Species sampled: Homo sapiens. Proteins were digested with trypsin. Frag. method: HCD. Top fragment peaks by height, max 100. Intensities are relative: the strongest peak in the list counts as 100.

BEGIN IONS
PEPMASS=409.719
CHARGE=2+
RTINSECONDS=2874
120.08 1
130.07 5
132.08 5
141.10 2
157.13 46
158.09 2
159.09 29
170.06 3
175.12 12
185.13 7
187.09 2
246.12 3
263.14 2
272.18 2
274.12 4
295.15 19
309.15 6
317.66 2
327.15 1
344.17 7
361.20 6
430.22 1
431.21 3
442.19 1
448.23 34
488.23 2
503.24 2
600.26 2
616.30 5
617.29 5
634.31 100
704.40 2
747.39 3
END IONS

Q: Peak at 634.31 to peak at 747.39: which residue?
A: The residue mass of leucine or isoleucine (L/I) is 113.08, which matches the gap of 113.08.

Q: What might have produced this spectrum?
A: ALWSWR
Confidence in the match: 0.99
Also possible: none

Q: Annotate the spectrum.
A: a2 (157.13); y1-NH3 (158.09); Imm-W (159.09); y1 (175.12); b2 (185.13); internal WS-CO (246.12); internal WS (274.12); y4-NH3²⁺ (309.15); y4²⁺ (317.66); y2-NH3 (344.17); y2 (361.20); y3-H2O (430.22); y3-NH3 (431.21); y3 (448.23); y4-H2O (616.30); y4-NH3 (617.29); y4 (634.31); y5 (747.39)

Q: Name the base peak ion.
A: m/z 634.31 is labelled y4, which refers to the last 4 residues (WSWR), charge 1+.

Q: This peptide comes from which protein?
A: Mitochondrial S-adenosylmethionine carrier protein (SLC25A26, Q70HW3), residues 167 to 172.

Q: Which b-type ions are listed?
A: b2.